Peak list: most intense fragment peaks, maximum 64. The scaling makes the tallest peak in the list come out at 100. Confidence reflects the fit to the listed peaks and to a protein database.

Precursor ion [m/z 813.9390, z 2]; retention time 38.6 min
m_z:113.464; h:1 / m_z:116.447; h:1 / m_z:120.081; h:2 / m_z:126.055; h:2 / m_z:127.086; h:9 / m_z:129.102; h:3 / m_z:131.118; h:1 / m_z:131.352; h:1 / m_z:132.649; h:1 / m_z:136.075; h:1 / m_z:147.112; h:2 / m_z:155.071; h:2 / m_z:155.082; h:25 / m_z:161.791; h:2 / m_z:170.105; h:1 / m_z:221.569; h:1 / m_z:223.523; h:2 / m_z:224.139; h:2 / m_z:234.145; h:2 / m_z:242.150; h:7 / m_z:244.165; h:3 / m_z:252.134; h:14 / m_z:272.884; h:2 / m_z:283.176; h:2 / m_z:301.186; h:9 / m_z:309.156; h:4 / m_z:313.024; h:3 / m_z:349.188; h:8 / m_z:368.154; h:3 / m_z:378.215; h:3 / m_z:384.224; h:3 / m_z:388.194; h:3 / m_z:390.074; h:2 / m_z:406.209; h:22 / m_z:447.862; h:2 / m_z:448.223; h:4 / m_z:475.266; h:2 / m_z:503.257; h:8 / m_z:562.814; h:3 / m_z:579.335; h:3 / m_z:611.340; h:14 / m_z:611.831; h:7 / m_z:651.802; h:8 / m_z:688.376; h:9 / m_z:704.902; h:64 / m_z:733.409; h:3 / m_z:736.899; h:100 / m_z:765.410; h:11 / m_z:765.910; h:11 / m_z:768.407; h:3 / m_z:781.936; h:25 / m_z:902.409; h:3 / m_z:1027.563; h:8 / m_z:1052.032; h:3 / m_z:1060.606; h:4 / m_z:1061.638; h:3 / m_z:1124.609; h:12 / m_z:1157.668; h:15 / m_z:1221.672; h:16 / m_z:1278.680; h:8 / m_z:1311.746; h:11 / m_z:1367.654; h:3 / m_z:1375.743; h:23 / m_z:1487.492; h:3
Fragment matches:
y1 +K	147.112
y2 +P	244.165
y3 +G	301.186
y4 +M(+15.99)	448.223
y10	1027.563
y11 +P	1124.609
y11++	562.814
y12 +P	1221.672
y12++	611.340
y13 +G	1278.680
y14 +P	1375.743
y14++	688.376
y15++ +P	736.899
y16++ +G	765.410
b2 +PG	155.082
b3 +P	252.134
b4 +P	349.188
b5 +G	406.209
b6 +P	503.257
b9 +PPA	768.407
y1-H2O	129.102
y3-H2O	283.176
y4-CH4SO	384.224
y12-CH4SO	1157.668
y12-CH4SO++	579.335
y14-CH4SO	1311.746
y15-CH4SO++	704.902
y16-CH4SO++	733.409
b5-H2O	388.194
a2	127.086
a3	224.139
a5	378.215
a6	475.266
precursor-CH4SO++	781.936
internal QL	242.150
internal GPPG	309.156
y16++ M+1	765.910
Match: PGPPGPPPAGQLIM(+15.99)GPK, confident
Modifications: oxidation on M14
Chemical formula: C74H119N19O20S
Source protein: Acetylcholinesterase collagenic tail peptide (COLQ, Q9Y215)
Location: 263-279
Organism: Homo sapiens
Precursor neutral mass: 1625.863 Da

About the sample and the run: The sample was taken from Homo sapiens. Enzymatic digestion was performed using trypsin. Fragmentation by HCD.